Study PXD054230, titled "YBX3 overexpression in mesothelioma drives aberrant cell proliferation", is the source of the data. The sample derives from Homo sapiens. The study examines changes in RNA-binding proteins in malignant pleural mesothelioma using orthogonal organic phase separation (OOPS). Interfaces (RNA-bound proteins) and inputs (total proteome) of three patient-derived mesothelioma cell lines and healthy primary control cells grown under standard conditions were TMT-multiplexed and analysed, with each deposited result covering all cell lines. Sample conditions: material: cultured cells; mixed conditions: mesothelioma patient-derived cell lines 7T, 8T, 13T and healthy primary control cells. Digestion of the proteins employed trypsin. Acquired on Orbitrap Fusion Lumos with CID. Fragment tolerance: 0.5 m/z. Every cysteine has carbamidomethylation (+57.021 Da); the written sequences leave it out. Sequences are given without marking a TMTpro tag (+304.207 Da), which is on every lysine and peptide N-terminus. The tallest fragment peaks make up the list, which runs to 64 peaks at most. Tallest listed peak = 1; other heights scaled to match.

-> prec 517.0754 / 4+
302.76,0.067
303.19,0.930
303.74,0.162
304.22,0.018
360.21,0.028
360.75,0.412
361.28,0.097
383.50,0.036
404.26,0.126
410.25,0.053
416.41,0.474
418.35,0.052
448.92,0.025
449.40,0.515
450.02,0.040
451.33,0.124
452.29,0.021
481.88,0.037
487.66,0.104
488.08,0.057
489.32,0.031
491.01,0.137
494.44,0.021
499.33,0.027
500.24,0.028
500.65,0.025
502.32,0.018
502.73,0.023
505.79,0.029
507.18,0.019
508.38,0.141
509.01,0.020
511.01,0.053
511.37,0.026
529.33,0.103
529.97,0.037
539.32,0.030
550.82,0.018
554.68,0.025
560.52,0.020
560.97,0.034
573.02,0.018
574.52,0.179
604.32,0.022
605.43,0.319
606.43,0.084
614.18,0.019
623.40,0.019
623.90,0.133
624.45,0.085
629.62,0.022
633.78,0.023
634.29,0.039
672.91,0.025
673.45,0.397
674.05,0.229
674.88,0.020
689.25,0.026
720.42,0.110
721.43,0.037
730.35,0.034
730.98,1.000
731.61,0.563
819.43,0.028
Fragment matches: 303.19: y3(2+) | 360.75: y4(2+) | 404.26: b1 | 410.25: y5(2+) | 451.33: y1 | 452.29: y1+i | 508.38: y2 | 574.52: b5(2+) | 605.43: y3 | 606.43: y3+i | 623.90: b6(2+) | 673.45: b7(2+) | 720.42: y4 | 721.43: y4+i | 730.98: b8(2+) | 819.43: y5
Assignment: VPVKDVVDPGK (confidence 0.99)
Modified residues: only the fixed ones | Precursor mass error: -1.9 ppm | Intensity explained: 53% | Backbone bonds with an ion: 7 of 10 | Source protein: Filamin-C (FLNC, Q14315) | Observed mass: 2064.272 Da | Residues whose order the peaks leave open: P2-D5